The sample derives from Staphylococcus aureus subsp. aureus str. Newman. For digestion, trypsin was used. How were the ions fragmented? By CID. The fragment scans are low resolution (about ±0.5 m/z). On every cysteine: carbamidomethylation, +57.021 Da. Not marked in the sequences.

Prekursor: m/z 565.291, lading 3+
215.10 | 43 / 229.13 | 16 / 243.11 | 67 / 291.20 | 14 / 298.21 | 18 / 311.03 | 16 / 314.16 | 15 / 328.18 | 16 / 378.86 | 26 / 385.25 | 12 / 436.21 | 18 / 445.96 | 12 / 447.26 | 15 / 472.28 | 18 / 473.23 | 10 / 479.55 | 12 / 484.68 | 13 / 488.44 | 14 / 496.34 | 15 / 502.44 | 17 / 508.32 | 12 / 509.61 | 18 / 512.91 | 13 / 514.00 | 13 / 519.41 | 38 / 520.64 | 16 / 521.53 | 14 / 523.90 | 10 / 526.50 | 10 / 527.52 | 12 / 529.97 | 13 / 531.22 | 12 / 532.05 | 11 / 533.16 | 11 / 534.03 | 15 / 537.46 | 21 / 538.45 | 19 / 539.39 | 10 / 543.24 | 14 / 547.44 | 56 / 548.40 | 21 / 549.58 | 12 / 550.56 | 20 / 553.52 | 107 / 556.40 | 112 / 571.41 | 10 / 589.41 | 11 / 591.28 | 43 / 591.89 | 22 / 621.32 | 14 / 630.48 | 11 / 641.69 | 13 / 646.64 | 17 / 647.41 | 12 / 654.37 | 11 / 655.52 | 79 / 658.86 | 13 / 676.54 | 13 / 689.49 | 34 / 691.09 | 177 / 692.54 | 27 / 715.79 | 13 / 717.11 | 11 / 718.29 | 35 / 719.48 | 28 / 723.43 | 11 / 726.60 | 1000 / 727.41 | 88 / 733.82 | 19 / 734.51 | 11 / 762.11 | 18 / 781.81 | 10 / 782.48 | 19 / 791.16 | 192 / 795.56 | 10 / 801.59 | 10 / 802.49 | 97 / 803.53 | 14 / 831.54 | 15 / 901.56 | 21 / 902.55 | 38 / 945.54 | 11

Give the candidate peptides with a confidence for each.
IEAAQYFDGKGEIPR (0.99)

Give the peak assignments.
726.60	y13²⁺
791.16	y14²⁺
691.09	y12²⁺
553.52	b10-H2O²⁺
243.11	b2
215.10	a2
378.86	y7²⁺

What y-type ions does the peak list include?
y7, y12, y13 and y14.